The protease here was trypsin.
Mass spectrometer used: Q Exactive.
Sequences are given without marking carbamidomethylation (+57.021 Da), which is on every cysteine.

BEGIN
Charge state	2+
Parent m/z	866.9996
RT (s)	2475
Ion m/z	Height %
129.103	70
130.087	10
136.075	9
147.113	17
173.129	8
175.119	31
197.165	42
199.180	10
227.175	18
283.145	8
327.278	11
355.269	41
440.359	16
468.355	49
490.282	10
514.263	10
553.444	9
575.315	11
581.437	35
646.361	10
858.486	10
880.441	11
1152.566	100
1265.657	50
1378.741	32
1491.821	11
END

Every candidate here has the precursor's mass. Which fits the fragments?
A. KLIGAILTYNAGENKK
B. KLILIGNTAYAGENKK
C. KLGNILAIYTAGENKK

B fits best. Tally of matched b and y ions: 6 for A, 11 for B and 4 for C.

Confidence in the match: 99%
Fragment matches:
147.113,y1
575.315,y5
646.361,y6
880.441,y8
1152.566,y11
1265.657,y12
1378.741,y13
1491.821,y14
355.269,b3
468.355,b4
581.437,b5
129.103,y1-H2O
130.087,y1-NH3
327.278,a3
440.359,a4
553.444,a5
858.486,p-NH3++
199.180,internal-LI-CO
227.175,internal-LI
136.075,imm(Y)